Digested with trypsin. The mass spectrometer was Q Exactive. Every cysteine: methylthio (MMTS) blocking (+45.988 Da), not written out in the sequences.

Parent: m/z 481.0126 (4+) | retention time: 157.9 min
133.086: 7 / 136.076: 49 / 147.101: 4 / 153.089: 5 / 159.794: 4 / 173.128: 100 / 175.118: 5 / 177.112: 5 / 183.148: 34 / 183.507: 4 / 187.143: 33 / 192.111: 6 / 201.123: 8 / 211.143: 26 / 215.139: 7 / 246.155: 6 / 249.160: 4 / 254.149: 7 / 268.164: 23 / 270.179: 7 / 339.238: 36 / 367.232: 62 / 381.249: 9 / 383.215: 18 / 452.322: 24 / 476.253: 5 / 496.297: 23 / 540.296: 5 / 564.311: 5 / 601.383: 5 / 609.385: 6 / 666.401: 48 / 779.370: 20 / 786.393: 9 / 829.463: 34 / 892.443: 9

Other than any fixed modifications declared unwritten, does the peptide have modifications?
No modifications to list.

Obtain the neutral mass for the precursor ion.
A neutral mass of 1920.021 Da follows from (m/z − 1.00728) × 4.

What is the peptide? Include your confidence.
SIIEHAAEQLYGLIHAR
How sure: near certain

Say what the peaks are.
173.13 a2 | 136.08 immonium Y | 666.40 y6 | 829.46 y7 | 496.30 y4 | 383.22 y3 | 201.12 b2 | 609.39 y5 | 192.11 y3^2+ | 246.16 y2 | 175.12 y1

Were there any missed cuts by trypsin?
None present.

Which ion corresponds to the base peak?
m/z: 173.128 | Ion: a2 | Description: the first 2 residues (SI), charge 1+, minus CO

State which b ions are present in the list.
b2.